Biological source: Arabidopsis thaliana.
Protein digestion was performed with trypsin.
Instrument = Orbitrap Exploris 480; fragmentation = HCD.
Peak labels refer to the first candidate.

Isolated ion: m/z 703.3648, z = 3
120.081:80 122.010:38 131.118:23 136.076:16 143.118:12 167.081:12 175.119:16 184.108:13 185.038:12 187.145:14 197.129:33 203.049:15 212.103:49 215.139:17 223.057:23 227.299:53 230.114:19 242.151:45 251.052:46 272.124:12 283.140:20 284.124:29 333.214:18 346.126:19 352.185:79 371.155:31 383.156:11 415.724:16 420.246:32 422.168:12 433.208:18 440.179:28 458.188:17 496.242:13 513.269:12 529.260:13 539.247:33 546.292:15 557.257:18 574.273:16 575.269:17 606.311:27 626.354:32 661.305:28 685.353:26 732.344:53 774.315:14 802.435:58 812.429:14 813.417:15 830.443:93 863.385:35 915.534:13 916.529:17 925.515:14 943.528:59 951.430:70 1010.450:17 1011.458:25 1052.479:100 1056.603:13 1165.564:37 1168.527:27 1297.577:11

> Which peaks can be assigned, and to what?
333.214: y3 +SVK, 420.246: y4 +S, 606.311: y6 +GE, 352.185: y7 2+ +P, 802.435: y8 +V, 951.430: y9 +C(+45.99), 1052.479: y10 +T, 1165.564: y11 +I, 242.151: b2 +LQ, 513.269: b5 +GVD, 626.354: b6 +L, 830.443: b8 +FG, 943.528: b9 +I, 1056.603: b10 +I, 685.353: y7-H2O, 496.242: b5-NH3, 812.429: b8-H2O, 813.417: b8-NH3, 925.515: b9-H2O, 915.534: a9, 187.145: IT-CO internal, 197.129: VP internal, 215.139: IT internal, 223.057: TC(+45.99)-CO internal, 251.052: TC(+45.99) internal, 272.124: GVD internal, 284.124: PGE internal, 346.126: C(+45.99)VP internal, 371.155: PGES internal, 433.208: DLFG internal, 458.188: PGESS internal, 557.257: PGESSV internal, 120.081: F immonium

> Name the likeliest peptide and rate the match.
LQGVDLFGIITC(+45.99)VPGESSVK (prob. 0.99)